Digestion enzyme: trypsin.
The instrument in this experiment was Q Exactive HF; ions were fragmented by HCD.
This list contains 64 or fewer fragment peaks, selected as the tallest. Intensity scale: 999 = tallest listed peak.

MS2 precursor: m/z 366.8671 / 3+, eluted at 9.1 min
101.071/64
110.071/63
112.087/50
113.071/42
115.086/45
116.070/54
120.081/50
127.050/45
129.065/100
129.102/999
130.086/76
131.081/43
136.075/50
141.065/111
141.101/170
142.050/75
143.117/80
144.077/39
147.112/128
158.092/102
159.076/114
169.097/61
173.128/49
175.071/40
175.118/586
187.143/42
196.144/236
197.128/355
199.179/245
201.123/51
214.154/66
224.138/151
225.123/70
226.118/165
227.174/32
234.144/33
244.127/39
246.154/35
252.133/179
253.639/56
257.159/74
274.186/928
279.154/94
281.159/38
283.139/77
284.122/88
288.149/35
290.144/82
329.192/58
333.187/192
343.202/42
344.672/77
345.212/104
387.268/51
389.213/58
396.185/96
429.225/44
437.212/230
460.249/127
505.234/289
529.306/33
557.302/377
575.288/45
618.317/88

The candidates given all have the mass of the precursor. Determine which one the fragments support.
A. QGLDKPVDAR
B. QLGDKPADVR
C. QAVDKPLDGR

Answer: B (QLGDKPADVR). Match counts for b and y ions: 6 for A, 8 for B and 5 for C.

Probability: 0.99
Peaks accounted for:
  274.186 y2+
  175.118 y1+
  557.302 y5+
  224.138 b2-H2O+
  460.249 y4+
  158.092 y1-NH3+
  396.185 b4-H2O+
  279.154 y5++
  284.122 int(PAD)
  257.159 y2-NH3+
  225.123 b2-NH3+
  214.154 a2+
  101.071 a1+
  389.213 y3+
  112.087 immonium R-NH3
  429.225 y8++
  343.202 y6++
  281.159 b3-H2O+